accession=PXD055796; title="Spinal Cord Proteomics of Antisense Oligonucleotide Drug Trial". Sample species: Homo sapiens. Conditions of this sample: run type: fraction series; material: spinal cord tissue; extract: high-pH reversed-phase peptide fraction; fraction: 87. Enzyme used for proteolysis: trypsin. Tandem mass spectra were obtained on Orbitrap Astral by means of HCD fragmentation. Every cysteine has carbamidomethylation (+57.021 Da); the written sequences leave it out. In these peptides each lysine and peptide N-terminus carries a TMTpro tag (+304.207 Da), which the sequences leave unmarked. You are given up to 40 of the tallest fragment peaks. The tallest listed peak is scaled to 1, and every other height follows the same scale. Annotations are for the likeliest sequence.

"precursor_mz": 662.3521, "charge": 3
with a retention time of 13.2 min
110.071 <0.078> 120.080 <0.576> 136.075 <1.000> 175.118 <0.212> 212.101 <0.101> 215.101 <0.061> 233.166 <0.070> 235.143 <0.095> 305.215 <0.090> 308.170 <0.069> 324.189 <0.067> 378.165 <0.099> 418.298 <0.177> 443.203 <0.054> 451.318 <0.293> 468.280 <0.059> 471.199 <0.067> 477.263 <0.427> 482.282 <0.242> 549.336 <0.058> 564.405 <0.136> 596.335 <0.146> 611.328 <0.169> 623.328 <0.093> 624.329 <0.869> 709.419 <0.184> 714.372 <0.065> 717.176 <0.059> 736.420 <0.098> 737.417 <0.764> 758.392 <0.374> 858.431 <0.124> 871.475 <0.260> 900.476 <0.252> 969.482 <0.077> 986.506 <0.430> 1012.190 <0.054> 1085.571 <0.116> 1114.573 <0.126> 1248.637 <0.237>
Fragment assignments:
immonium H 110.07
immonium F 120.08
immonium Y 136.08
y1 175.12
int. VD 215.10
intact tag 305.22
int. GHL 308.17
int. YVD 378.17
int. FEGH 471.20
b2 477.26
y4 482.28
a3 596.34
y5 611.33
b3 624.33
a4 709.42
b4 737.42
y6 758.39
y7 871.48
b5 900.48
y8-NH3 969.48
y8 986.51
y9 1085.57
b7 1114.57
y10 1248.64
Assignment: GDFIYVDIFEGHLR
Match probability: 99%
Chemical formula: C87[13C]7H138N20[15N]2O25; Calculated mass: 1984.0379 Da; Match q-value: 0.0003; Source protein: Chondroitin sulfate proteoglycan 4 (CSPG4, Q6UVK1)